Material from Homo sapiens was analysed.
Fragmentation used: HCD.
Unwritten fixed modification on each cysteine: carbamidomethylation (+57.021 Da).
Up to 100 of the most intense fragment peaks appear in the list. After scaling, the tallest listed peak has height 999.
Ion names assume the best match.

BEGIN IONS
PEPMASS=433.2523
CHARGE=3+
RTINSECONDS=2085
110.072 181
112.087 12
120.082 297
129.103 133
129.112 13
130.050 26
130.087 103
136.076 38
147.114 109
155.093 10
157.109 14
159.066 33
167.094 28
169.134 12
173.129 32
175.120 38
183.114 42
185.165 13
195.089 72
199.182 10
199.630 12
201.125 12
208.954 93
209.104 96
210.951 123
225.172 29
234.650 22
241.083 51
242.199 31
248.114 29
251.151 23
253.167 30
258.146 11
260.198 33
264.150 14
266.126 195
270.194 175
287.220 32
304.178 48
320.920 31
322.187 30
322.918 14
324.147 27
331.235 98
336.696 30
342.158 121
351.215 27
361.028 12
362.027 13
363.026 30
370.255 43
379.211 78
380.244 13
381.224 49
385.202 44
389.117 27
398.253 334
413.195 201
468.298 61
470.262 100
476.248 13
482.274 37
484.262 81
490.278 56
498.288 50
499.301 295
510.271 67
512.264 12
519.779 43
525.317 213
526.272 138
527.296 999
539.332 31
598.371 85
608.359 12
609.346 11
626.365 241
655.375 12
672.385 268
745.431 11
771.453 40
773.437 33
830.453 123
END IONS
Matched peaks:
147.11: y1
260.20: y2
331.24: y3
468.30: y4
234.65: y4(2+)
525.32: y5
672.39: y6
336.70: y6(2+)
771.45: y7
270.19: b2
398.25: b3
199.63: b3(2+)
527.30: b4
264.15: b4(2+)
626.37: b5
773.44: b6
830.45: b7
484.26: b8(2+)
519.78: b9(2+)
129.10: y1-H2O
130.09: y1-NH3
253.17: b2-NH3
380.24: b3-H2O
381.22: b3-NH3
510.27: b4-NH3
608.36: b5-H2O
129.11: a1
242.20: a2
370.26: a3
499.30: a4
598.37: a5
167.09: int GH-CO
195.09: int GH
209.10: int HA
266.13: int GHA
322.19: int HAI
342.16: int FGH
379.21: int GHAI
413.20: int FGHA
470.26: int LQEV
110.07: imm. H
112.09: imm. R-NH3
120.08: imm. F
Proposed peptide: RLQEVFGHAIK (confidence 99%)
Modifications: none | Mass error: +3.7 ppm | Protein match: Arginine--tRNA ligase, cytoplasmic (RARS1, P54136) | Measured neutral mass: 1296.735 Da | Residues whose order the peaks leave open: R1-L2